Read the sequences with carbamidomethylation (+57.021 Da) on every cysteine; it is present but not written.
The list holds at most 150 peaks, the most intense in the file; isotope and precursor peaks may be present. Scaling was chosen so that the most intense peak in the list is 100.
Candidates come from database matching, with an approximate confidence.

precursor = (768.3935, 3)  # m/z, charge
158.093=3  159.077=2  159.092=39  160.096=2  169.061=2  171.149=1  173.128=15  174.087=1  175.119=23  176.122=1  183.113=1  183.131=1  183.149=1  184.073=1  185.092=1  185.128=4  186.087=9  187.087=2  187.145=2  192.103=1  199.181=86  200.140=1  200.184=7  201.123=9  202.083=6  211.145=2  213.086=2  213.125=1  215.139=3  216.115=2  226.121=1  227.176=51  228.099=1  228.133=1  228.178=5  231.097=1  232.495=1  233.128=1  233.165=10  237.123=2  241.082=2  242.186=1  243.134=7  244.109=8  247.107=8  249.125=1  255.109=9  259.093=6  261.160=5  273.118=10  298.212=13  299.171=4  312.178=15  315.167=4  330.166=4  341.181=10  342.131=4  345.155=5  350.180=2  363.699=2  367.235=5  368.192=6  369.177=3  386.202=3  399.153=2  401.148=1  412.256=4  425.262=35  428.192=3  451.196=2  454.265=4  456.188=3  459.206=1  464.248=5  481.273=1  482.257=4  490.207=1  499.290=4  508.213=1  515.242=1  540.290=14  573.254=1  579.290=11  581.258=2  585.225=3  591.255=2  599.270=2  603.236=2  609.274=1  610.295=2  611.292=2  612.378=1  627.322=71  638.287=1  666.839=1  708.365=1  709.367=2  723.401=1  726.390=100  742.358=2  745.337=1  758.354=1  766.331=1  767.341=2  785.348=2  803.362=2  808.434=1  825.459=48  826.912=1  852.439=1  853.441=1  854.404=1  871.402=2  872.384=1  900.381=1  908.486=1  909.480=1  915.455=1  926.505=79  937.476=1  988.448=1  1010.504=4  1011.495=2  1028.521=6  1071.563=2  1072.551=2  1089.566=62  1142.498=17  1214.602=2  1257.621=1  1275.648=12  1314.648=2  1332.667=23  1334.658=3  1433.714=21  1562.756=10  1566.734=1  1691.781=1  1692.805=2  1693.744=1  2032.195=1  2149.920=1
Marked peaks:
158.093	y1-NH3
159.077	internal TG
159.092	Imm-W
160.096	Imm-W 13C
173.128	internal SL-CO
174.087	internal NS-CO
175.119	y1
176.122	y1 13C
183.113	internal SL-H2O
184.073	internal NS-H2O
185.128	internal LA
186.087	internal AN
199.181	a2
200.184	a2 13C
201.123	internal SL
202.083	internal NS
213.086	internal ET-H2O
215.139	internal LE-CO
216.115	internal GW-CO
227.176	b2
228.178	b2 13C
231.097	internal ET
241.082	internal EE-H2O
243.134	internal LE
244.109	internal GW
255.109	internal ANS-H2O
259.093	internal EE
273.118	internal ANS
298.212	b3
299.171	internal LAN
312.178	y2
315.167	internal NSL
330.166	internal SLE
345.155	internal TGW
363.699	y6^2+
386.202	internal LANS
412.256	b4
425.262	y3
451.196	internal WYT
459.206	internal SLEE
481.273	b5-H2O
482.257	b5-NH3
499.290	b5
540.290	y4
610.295	y5-NH3
612.378	b6
627.322	y5
666.839	y11^2+
709.367	y6-NH3
723.401	b7-H2O
726.390	y6
808.434	y7-NH3
825.459	y7
852.439	b8-H2O
908.486	y8-H2O
909.480	y8-NH3
926.505	y8
1028.521	b10
1071.563	y9-H2O
1072.551	y9-NH3
1089.566	y9
1214.602	b11
1275.648	y10
1314.648	y11-H2O
1332.667	y11
1433.714	y12
1562.756	y13
Candidate: LLANSLEETGWYTVVSDIHR
Confidence: 0.99
Elemental formula: C103H159N27O33; Error: -0.3 ppm; Explained intensity: 83%; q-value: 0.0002; Residues whose order the peaks leave open: none

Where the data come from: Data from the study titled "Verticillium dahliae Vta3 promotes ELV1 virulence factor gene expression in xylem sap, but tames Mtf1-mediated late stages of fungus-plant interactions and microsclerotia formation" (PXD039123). The sample comes from Verticillium dahliae JR2. Sample details: strain: JR2; material: mycelium; medium: potato dextrose medium; time: 5 days growth; extract: GFP-Trap pull-down eluate. For digestion, trypsin was used. The peptides were measured on Q Exactive HF. Fragments with a clear isotope pattern were recalculated as singly charged ions.